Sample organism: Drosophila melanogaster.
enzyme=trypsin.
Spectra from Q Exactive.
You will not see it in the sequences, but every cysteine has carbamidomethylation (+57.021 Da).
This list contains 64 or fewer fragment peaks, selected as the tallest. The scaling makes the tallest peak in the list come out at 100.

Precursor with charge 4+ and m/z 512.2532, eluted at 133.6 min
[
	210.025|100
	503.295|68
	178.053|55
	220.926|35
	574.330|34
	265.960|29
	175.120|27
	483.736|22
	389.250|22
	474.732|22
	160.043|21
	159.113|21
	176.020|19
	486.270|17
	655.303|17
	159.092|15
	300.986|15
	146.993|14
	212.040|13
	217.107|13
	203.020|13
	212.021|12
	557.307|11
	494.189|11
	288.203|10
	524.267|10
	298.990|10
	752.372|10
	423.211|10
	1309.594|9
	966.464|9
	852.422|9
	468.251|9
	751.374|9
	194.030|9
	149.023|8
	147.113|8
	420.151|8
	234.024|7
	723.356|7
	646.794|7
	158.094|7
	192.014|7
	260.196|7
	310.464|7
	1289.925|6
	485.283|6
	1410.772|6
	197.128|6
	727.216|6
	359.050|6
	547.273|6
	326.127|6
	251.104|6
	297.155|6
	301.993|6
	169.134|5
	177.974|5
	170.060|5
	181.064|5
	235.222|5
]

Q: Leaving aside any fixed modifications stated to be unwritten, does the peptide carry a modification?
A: No, none to report.

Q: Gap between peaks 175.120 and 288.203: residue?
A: The gap is 113.083, which matches leucine or isoleucine (L/I), residue mass 113.084.

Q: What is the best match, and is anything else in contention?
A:
1) KHENLEQSVEDYANTIR [99%]

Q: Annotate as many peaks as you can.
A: 175.120 is y1, 288.203 is y2, 389.250 is y3, 503.295 is y4, 574.330 is y5, 852.422 is y7, 751.374 is b6, 966.464 is b8, 483.736 is b8^2+, 1309.594 is b11, 655.303 is b11^2+, 158.094 is y1-17, 485.283 is y4-18, 486.270 is y4-17, 557.307 is y5-17, 474.732 is b8-18^2+, 524.267 is b9-18^2+, 646.794 is b11-17^2+